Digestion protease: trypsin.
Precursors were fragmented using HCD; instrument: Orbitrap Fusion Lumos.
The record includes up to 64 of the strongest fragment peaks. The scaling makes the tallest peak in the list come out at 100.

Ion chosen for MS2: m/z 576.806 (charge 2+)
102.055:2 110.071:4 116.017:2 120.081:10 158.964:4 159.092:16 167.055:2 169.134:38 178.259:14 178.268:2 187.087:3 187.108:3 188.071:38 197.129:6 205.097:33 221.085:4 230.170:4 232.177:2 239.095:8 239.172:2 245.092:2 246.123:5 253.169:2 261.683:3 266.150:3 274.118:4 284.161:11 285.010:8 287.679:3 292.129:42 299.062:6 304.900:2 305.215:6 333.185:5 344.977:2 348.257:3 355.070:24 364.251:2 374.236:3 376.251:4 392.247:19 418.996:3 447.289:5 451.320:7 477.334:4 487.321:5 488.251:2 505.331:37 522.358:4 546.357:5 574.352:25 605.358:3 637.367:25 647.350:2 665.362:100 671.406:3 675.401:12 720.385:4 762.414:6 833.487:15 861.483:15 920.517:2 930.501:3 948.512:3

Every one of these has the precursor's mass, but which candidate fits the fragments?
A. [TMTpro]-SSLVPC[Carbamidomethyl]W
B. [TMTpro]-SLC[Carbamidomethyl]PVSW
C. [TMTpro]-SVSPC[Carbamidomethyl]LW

Candidate B, [TMTpro]-SLC[Carbamidomethyl]PVSW.

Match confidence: very strong
Fragment annotation: b3 (665.362), y2 (292.129), internal-PV-CO (169.134), b2 (505.331), y1 (205.097), a3 (637.367), b1 (392.247), W immonium (159.092), b5 (861.483), a5 (833.487), internal-PVS (284.161), cleaved tag (305.215), internal-PV (197.129), b4 (762.414), b2-H2O (487.321), y2-H2O (274.118), a2 (477.334), internal-PVS-H2O (266.150), b6-H2O (930.501), internal-VS (187.108), y1-H2O (187.087), b6 (948.512), y4 (488.251), a1 (364.251), a6 (920.517), b3-H2O (647.350)